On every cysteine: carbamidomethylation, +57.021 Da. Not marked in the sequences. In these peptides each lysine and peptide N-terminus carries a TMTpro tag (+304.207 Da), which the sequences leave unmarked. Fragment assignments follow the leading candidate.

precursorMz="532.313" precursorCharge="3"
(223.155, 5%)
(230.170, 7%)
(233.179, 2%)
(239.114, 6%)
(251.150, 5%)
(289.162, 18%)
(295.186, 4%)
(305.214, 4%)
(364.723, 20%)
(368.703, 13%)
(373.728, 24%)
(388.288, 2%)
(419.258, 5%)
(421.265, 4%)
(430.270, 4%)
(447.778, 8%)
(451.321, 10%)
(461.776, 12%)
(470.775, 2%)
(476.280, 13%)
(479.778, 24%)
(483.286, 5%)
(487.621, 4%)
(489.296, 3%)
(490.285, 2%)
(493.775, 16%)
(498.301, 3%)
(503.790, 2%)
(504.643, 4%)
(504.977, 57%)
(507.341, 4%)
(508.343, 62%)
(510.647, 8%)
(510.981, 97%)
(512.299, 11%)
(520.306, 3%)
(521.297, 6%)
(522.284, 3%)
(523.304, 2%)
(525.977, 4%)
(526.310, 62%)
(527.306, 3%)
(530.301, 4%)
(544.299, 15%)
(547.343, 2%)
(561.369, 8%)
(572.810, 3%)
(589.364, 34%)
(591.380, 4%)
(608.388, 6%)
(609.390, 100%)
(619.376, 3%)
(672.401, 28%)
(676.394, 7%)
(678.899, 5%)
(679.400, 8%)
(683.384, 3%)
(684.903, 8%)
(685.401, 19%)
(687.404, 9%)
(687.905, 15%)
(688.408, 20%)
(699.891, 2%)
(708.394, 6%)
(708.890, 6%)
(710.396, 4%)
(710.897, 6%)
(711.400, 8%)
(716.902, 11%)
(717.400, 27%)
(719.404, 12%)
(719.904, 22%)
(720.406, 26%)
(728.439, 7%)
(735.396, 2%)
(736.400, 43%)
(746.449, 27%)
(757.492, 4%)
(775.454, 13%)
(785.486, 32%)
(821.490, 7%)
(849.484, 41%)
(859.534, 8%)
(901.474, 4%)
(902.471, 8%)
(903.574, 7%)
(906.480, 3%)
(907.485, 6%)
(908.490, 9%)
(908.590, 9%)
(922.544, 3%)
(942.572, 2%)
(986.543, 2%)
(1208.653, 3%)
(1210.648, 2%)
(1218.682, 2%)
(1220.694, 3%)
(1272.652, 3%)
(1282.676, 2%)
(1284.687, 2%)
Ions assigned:
- 609.39: y3+
- 510.98: precursor-CH4SO+++
- 508.34: y2+
- 526.31: precursor-H2O+++
- 736.40: b4+
- 849.48: b5+
- 589.36: b3+
- 785.49: b5-CH4SO+
- 672.40: b4-CH4SO+
- 746.45: y4+
- 373.73: y4++
- 364.72: y4-H2O++
- 493.78: b6++
- 544.30: b7++
- 476.28: b2+
- 451.32: y1+
- 561.37: a3+
- 859.53: y5+
- 821.49: a5+
- 728.44: y4-H2O+
- 239.11: int(HT)
- 223.16: int(LH-CO)
- 419.26: b1+
- 251.15: int(LH)
- 421.27: y5-H2O++
- 305.21: intact tag
- 591.38: y3-H2O+
- 430.27: y5++
- 922.54: b6-CH4SO+
- 572.81: b8++
- 942.57: y6-CH4SO+
- 986.54: b6+
- 503.79: y6++
Proposed peptide: NGLM(+15.99)LHTGK
Conf.: 99%
Chemical formula: C57[13C]14H121N15[15N]4O19S
Matched intensity: 57%
Neutral mass: 1593.917 Da
Order not fixed by the main ion series: none

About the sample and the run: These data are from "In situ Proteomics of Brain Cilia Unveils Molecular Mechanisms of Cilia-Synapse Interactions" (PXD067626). Sample organism: Mus musculus. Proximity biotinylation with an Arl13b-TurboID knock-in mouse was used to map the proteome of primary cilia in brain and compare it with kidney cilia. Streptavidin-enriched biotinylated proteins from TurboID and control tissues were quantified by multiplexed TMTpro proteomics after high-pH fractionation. Sample conditions: extract: streptavidin-enriched biotinylated proteins; fraction: fraction 9. For digestion, trypsin was used. Fragmentation was carried out by HCD.